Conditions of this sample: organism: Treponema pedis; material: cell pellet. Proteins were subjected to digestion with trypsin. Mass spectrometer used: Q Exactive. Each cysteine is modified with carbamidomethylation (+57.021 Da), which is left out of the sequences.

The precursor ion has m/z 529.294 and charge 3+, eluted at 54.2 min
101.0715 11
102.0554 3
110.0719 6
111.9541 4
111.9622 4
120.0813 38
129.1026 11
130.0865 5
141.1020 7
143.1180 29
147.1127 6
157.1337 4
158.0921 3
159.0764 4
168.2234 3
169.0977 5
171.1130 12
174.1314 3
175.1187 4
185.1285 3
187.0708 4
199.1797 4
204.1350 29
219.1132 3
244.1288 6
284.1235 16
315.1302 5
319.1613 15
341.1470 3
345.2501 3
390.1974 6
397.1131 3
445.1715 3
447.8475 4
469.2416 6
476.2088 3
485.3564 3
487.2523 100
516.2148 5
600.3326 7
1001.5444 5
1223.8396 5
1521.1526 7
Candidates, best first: {"AVQGEFAIGIIPADGK": "90%"}
Elemental formula: C72H116N18O22; Calculated mass: 1584.8512 Da; Matched intensity: 83%; Backbone bonds with an ion: 7 of 15; Precursor neutral mass: 1584.860 Da; Stretches of unproven order: A1-V2, Q3-I10
Matched peaks:
101.0715  imm(Q)
102.0554  imm(E)
120.0813  imm(F)
129.1026  y1-H2O
130.0865  y1-NH3
141.1020  int(PA-CO)
143.1180  a2
147.1127  y1
157.1337  int(AI-CO)
159.0764  int(GE-CO)
169.0977  int(PA)
171.1130  b2
185.1285  int(AI)
187.0708  int(GE)
204.1350  y2
219.1132  int(FA)
244.1288  y5 2+
284.1235  int(PAD)
315.1302  int(QGE)
319.1613  y3
341.1470  int(PADG)
390.1974  y4
469.2416  y5-H2O
487.2523  y5
600.3326  y6